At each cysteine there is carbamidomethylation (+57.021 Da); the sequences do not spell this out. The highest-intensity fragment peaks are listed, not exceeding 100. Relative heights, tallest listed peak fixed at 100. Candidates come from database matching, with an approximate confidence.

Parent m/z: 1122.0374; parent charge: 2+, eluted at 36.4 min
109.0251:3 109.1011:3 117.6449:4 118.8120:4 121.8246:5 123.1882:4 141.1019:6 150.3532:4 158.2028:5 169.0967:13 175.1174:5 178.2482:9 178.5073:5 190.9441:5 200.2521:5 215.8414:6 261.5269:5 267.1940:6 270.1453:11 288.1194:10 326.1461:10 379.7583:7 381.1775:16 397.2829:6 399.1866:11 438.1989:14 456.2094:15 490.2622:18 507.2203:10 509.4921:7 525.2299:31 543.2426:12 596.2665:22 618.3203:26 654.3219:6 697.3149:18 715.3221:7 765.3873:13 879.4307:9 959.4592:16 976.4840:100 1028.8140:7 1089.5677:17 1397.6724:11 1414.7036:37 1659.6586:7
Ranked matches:
1) [+26.0157]-AATEGSATNPNNLPNFGASQQK (prob. 0.85)
2) something else (prob. 0.15)
Error: -0.5 ppm
Intensity explained: 77%
Backbone bonds with an ion: 13 of 21
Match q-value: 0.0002
Stretches of unproven order: A1-A2, A7-T8, P10-N12, G17-A18, S19-K22
Assigned peaks:
ion	m/z
a2	141.10
b2	169.10
b3	270.15
int. TEG	288.12
int. NPN	326.15
b4-H2O	381.18
b4	399.19
b5-H2O	438.20
b5	456.21
y4	490.26
b6-H2O	525.23
b6	543.24
b7-H2O	596.27
y6	618.32
b8-H2O	697.31
b8	715.32
y7	765.39
y8	879.43
y9-NH3	959.46
y9	976.48
y10	1089.57
y13-NH3	1397.67
y13	1414.70

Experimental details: Source organism: Prevotella intermedia ATCC 25611 = DSM 20706. The sample: strain: ATCC 25611. The digesting enzyme was trypsin. Note that the instrument was Orbitrap Fusion Lumos.